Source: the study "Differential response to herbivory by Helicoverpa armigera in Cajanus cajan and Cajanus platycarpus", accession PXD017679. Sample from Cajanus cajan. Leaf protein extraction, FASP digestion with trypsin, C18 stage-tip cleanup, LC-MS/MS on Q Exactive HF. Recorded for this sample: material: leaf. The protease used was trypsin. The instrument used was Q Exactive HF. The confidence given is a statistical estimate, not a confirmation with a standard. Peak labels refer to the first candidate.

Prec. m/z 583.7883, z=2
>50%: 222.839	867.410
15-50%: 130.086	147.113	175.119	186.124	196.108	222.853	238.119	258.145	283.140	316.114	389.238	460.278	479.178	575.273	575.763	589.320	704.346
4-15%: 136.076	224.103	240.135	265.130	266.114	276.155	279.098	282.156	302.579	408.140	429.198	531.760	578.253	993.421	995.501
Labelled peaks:
130.086,y1-NH3
136.076,Y immonium
147.113,y1
186.124,internal GK
258.145,y2-H2O
276.155,y2
279.098,internal YD
282.156,b3-H2O
283.140,b3-NH3
316.114,internal DEA
389.238,y3
408.140,internal YDE
429.198,internal DEAL
460.278,y4
479.178,internal YDEA
575.273,precursor-NH3++
578.253,b5
589.320,y5
704.346,y6
867.410,y7
995.501,y8
ID: NGKYDEALEK (0.99)
Elemental formula: C50H79N13O19; Calculated monoisotopic mass: 1165.5615 Da; Bonds covered: 8 of 9; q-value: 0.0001; Taxon: Cajanus cajan